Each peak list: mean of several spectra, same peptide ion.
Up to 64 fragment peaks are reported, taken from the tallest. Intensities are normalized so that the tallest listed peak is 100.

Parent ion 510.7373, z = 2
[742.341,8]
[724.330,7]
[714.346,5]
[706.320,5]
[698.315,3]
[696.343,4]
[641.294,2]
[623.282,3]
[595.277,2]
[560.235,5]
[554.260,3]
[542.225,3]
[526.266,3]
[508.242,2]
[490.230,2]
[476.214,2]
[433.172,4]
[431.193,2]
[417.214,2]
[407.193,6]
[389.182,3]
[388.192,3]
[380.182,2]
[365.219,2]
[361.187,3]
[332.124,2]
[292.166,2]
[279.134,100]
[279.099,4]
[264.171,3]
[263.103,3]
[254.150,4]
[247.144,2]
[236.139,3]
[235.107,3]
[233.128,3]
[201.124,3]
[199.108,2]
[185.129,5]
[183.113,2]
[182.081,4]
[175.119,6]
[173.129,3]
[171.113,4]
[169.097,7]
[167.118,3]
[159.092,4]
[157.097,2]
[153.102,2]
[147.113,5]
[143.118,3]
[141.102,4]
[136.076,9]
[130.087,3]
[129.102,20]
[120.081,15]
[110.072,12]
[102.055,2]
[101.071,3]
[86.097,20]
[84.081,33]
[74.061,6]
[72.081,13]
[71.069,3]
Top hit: KYDFSTPY
Est. probability: 99%
Modifications: none | Intensity explained: 56% | From protein: L-cystine-binding protein TcyJ (tcyJ, P0AEM9)
Interpreted peaks:
[742.341,8] <b6>
[724.330,7] <b6-H2O>
[714.346,5] <a6>
[706.320,5] <unassigned>
[698.315,3] <unassigned>
[696.343,4] <unassigned>
[641.294,2] <b5>
[623.282,3] <b5-H2O>
[595.277,2] <unassigned>
[560.235,5] <unassigned>
[554.260,3] <b4>
[542.225,3] <unassigned>
[526.266,3] <a4>
[508.242,2] <unassigned>
[490.230,2] <unassigned>
[476.214,2] <unassigned>
[433.172,4] <unassigned>
[431.193,2] <unassigned>
[417.214,2] <unassigned>
[407.193,6] <b3>
[389.182,3] <b3-H2O>
[388.192,3] <unassigned>
[380.182,2] <y3>
[365.219,2] <unassigned>
[361.187,3] <unassigned>
[332.124,2] <unassigned>
[292.166,2] <b2>
[279.134,100] <y2>
[279.099,4] <int YD>
[264.171,3] <a2>
[263.103,3] <int DF>
[254.150,4] <unassigned>
[247.144,2] <unassigned>
[236.139,3] <unassigned>
[235.107,3] <int FS>
[233.128,3] <unassigned>
[201.124,3] <unassigned>
[199.108,2] <int TP>
[185.129,5] <unassigned>
[183.113,2] <unassigned>
[182.081,4] <y1>
[175.119,6] <unassigned>
[173.129,3] <unassigned>
[171.113,4] <int TP-CO>
[169.097,7] <unassigned>
[167.118,3] <unassigned>
[159.092,4] <unassigned>
[157.097,2] <unassigned>
[153.102,2] <unassigned>
[147.113,5] <unassigned>
[143.118,3] <unassigned>
[141.102,4] <unassigned>
[136.076,9] <immonium Y>
[130.087,3] <unassigned>
[129.102,20] <unassigned>
[120.081,15] <immonium F>
[110.072,12] <unassigned>
[102.055,2] <unassigned>
[101.071,3] <unassigned>
[86.097,20] <unassigned>
[84.081,33] <immonium K-NH3>
[74.061,6] <immonium T>
[72.081,13] <unassigned>
[71.069,3] <unassigned>

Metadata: The sample derives from Escherichia coli. Method used for fragmentation: HCD.